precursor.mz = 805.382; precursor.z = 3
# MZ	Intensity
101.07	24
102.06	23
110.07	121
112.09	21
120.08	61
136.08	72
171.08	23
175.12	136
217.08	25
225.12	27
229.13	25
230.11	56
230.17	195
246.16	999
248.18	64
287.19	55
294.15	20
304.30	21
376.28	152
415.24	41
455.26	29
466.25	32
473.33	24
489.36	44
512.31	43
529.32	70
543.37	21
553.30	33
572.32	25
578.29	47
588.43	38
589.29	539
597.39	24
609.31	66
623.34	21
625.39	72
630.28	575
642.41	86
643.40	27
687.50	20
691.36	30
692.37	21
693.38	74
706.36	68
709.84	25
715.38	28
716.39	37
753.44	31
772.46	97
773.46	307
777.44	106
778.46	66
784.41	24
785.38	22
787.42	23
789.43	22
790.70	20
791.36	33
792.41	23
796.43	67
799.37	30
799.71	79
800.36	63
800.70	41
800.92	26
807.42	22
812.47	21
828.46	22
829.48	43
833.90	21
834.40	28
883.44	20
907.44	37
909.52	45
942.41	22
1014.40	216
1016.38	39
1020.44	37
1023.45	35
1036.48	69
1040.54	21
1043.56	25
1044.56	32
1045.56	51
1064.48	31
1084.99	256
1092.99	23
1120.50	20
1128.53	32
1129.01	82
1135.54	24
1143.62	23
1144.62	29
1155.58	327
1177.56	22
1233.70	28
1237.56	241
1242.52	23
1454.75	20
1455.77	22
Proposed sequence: [TMT6plex]-GPQLFHMDPSGTFVQC[Carbamidomethyl]DAR, carrying a sodium ion in place of a proton (+21.982 Da) at an undetermined site (confidence 0.90)
From protein: Proteasome subunit alpha type-5 (Psma5, P34064)
Position in protein: 150-168
Precursor neutral mass: 2413.124 Da
Annotated peaks: y_2 246.16, b_8²⁺ 589.29, b_17²⁺ 1084.99, y_11 1237.56, cleaved tag 230.17, y_1 175.12, imm. H 110.07, b_5 772.46, parent-NH3³⁺ 799.71, b_4 625.39, imm. F 120.08, b_1 287.19, b_6 909.52, b_3 512.31, y_18²⁺ 1064.48, parent-H2O³⁺ 799.37, b_6²⁺ 455.26, b_13²⁺ M+1 834.40, y_2-NH3 229.13, b_11²⁺ 709.84, imm. Q 101.07, b_8 1177.56, b_13²⁺ 833.90, imm. R-NH3 112.09, b_18²⁺ 1120.50, b_14²⁺ 883.44

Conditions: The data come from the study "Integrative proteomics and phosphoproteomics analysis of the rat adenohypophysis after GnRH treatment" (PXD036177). Sample origin: Rattus norvegicus. Conditions of this sample: material: adenohypophysis; multiplexed conditions: negative control and GnRH (gonadorelin) treated. Cleavage enzyme: trypsin. Spectra were acquired by HCD fragmentation; the instrument was Q Exactive HF.